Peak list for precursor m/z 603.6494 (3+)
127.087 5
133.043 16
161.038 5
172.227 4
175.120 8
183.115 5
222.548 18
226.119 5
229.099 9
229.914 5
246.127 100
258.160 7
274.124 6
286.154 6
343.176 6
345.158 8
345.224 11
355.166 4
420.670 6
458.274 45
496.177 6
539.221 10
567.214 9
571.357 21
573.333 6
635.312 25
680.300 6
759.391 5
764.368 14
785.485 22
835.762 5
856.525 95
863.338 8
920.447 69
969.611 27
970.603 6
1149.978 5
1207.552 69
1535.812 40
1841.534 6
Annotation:
| m/z | ion |
|---|---|
| 133.04 | a1 |
| 175.12 | y1 |
| 246.13 | a2 |
| 274.12 | b2 |
| 345.16 | b3 |
| 420.67 | b8++ |
| 458.27 | y4 |
| 571.36 | y5 |
| 785.49 | y7 |
| 856.53 | y8 |
| 969.61 | y9 |
| 1535.81 | y15 |
Candidate: C[Carbamidomethyl]LADEGGHIATLLPVSR
P(correct): 0.99
PTMs: carbamidomethylation on C1
Molecular formula: C77H129N23O25S
Error: +0.7 ppm
Species: Verticillium dahliae
Observed mass: 1807.926 Da

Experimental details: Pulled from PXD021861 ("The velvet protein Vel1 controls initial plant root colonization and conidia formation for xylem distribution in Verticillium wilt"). Origin (species): Verticillium dahliae JR2. The study characterises the four velvet proteins of the plant-pathogenic fungus Verticillium dahliae (Vel1, Vel2, Vel3, Vos1) in development, secondary metabolism and tomato infection. For the proteomics part, GFP-tagged velvet proteins were affinity-purified from vegetative mycelium with GFP-Trap beads and compared with free GFP and wild-type controls to find interaction partners. Sample details: strain: JR2; material: mycelium; medium: potato dextrose medium; time: 72 h growth; extract: GFP-Trap affinity pull-down. Enzyme used for proteolysis: trypsin. Acquisition instrument: Q Exactive HF. Fragments with a clear isotope pattern were recalculated as singly charged ions.